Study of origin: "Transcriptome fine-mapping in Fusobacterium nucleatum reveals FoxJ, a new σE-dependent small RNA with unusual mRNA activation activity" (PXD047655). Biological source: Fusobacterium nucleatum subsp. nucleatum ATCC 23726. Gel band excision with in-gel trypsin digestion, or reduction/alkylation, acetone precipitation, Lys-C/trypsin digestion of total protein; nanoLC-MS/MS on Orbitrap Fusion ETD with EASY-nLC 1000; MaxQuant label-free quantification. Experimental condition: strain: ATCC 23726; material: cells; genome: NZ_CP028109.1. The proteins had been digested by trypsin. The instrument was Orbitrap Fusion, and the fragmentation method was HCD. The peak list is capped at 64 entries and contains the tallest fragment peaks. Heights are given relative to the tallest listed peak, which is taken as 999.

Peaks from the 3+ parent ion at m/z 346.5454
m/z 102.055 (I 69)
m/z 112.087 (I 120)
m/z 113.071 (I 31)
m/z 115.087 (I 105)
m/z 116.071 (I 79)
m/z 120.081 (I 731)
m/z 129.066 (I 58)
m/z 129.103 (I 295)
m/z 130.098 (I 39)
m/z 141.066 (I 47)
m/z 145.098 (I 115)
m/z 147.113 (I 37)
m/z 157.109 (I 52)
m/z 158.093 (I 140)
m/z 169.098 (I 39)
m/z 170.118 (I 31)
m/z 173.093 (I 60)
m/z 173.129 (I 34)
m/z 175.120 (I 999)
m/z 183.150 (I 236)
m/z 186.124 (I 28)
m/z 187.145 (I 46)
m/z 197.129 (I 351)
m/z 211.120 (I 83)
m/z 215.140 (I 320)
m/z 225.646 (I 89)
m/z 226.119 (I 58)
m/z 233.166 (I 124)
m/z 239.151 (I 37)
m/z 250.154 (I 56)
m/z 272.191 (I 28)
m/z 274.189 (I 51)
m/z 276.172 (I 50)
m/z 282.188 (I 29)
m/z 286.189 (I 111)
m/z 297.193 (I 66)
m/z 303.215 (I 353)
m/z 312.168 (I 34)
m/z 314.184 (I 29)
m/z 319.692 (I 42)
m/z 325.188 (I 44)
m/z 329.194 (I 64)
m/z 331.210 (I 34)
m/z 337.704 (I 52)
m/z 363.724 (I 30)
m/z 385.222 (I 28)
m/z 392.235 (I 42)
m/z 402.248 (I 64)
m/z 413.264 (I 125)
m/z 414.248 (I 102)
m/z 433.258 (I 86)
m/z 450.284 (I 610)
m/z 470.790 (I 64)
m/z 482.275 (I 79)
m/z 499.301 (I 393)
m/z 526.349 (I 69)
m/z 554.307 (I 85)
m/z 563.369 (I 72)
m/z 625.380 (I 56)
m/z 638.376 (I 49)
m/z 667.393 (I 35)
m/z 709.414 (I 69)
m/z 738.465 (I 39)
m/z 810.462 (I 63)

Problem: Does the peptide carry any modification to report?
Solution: The answer is no.

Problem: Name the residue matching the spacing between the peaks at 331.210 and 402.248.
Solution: Observed 71.038, residue mass 71.037, matched to alanine (A).

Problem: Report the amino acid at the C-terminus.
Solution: Arginine, i.e. R.

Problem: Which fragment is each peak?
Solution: y1 175.120 | y2 274.189 | y3 331.210 | y4 402.248 | y5 499.301 | y5²⁺ 250.154 | y7²⁺ 363.724 | y8²⁺ 414.248 | y9²⁺ 470.790 | y1-H2O 157.109 | y1-NH3 158.093 | y3-NH3 314.184 | y4-NH3 385.222 | y5-NH3 482.275 | y6-NH3 638.376 | y6-NH3²⁺ 319.692 | y7-NH3 709.414 | y8-NH3 810.462 | a2 183.150 | int(PAG) 226.119 | int(PAGV) 325.188 | int(TAR) 329.194 | imm(R-NH3) 112.087

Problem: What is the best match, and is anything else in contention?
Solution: PITARPAGVR
Probability correct: 0.99

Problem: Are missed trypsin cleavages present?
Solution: None.

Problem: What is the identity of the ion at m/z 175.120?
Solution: m/z 175.120 is due to y1, that is, the last residue (R), charge 1+.

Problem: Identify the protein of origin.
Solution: Large ribosomal subunit protein uL16 (rplP, Q8RIG2), residues 73 to 82.

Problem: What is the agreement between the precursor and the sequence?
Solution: The calculated value is m/z 346.5453, and the resulting error is +0.2 ppm.